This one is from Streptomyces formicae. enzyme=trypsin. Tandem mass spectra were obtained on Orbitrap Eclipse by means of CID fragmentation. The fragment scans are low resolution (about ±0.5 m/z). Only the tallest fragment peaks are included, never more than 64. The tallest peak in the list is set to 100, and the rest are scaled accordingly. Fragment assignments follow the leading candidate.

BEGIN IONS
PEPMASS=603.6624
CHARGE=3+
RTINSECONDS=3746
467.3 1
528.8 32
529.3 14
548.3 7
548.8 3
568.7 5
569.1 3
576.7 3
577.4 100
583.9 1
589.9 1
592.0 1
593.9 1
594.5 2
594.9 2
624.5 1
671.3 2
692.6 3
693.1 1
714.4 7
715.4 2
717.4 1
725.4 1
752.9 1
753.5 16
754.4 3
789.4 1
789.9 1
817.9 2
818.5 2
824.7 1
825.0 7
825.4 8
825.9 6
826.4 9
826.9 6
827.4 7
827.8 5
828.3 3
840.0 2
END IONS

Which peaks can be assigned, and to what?
y8 714.4, y10++ 528.8, b4 753.5, b6++ 548.3, y8 iso1 715.4, b4 iso1 754.4

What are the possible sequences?
(tmtpro)-YGVEWRPVAAGSGR [99%]

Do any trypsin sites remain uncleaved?
No site was missed.

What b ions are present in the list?
b4 and b6.

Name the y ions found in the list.
y8 and y10.